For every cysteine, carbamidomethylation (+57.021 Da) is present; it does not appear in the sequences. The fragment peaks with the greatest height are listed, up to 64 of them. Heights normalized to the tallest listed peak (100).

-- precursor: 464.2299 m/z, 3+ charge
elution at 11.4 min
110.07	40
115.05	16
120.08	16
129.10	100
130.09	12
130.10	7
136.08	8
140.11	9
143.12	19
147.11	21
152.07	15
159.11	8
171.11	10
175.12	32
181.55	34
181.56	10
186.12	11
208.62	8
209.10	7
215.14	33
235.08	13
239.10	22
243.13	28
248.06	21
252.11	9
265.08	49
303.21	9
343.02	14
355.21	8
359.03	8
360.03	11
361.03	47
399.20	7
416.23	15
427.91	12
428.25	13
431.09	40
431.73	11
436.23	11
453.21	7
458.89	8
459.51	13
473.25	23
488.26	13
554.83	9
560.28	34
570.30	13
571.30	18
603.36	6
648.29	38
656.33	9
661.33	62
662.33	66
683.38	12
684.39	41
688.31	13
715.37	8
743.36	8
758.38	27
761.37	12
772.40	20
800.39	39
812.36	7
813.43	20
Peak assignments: y1 at 175.12, y4 at 488.26, y5 at 648.29, y6 at 761.37, y9^2+ at 570.30, b2 at 252.11, b2-NH3 at 235.08, imm(H) at 110.07
Assignment: NHLQHLCAQNR
Conf.: good
Mods: only the fixed ones | Chemical formula: C56H91N23O17S | Mass error: -0.4 ppm | Cleavages seen: 5 of 10 | From protein: FYVE, RhoGEF and PH domain-containing protein 6 (FGD6, Q6ZV73) | Precursor neutral mass: 1389.668 Da

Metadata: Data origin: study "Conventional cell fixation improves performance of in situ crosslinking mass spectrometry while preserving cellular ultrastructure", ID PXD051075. Species in the dataset: Escherichia coli and Homo sapiens. Experimental condition: strain: A549; material: cells; treatment: no fixation; dose: 1 mM labeling reagent; time: 30 min labeling; medium: Ham's F-12K with 10% FBS. For digestion, trypsin was used. The peptide ions were fragmented by HCD; the mass spectrometer was Orbitrap Eclipse.